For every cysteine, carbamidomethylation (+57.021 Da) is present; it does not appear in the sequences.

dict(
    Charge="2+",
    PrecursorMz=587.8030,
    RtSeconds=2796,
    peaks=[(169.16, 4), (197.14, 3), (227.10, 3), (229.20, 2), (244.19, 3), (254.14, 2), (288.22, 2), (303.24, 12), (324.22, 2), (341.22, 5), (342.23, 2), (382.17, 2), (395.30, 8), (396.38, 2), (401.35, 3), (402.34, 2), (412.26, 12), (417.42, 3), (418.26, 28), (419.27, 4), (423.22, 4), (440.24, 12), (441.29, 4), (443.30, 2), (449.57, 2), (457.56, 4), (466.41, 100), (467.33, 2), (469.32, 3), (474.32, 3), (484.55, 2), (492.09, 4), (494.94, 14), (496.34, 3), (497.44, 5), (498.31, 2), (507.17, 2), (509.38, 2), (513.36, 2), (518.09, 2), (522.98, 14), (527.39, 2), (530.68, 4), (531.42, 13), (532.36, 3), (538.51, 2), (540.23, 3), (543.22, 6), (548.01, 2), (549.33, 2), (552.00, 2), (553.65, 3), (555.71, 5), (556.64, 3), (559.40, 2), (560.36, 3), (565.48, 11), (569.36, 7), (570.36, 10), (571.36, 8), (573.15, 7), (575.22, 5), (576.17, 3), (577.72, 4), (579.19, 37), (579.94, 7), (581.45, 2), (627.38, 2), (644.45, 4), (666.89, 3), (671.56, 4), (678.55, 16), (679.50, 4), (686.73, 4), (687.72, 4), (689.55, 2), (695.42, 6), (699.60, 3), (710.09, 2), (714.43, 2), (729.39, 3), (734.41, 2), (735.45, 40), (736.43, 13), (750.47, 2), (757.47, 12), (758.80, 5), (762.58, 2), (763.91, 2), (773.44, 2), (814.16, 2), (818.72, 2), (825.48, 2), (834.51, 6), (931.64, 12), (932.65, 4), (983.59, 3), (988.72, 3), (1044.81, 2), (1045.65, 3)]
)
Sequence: WGPVGFIDGAR
Chance of being right: 0.99
PTMs: none; Monoisotopic mass: 1173.5931 Da; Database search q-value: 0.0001; Measured neutral mass: 1173.591 Da
Labelled peaks: y2-NH3 at 229.20 | b2 at 244.19 | y3 at 303.24 | b3 at 341.22 | a4 at 412.26 | y4 at 418.26 | y4 M+1 at 419.27 | b4 at 440.24 | b4 M+1 at 441.29 | y9^2+ at 466.41 | y10^2+ at 494.94 | b5 at 497.44 | b5 M+1 at 498.31 | y5-H2O at 513.36 | y5 at 531.42 | y5 M+1 at 532.36 | precursor-H2O^2+ at 579.19 | b6 at 644.45 | y6 at 678.55 | y6 M+1 at 679.50 | y7 at 735.45 | y7 M+1 at 736.43 | b7 at 757.47 | y8 at 834.51 | y9 at 931.64 | y9 M+1 at 932.65

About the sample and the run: Taxon: Trypanosoma brucei brucei TREU927. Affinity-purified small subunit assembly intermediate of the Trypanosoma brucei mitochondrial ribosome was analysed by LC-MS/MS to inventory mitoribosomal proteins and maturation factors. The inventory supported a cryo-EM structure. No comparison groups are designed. Conditions of this sample: strain: TREU927; material: affinity-purified mitoribosomal small subunit assembly intermediate. The enzyme used for digestion was trypsin. The data come from LTQ Orbitrap Elite. Fragment masses are of low resolution, good to about 0.5 m/z.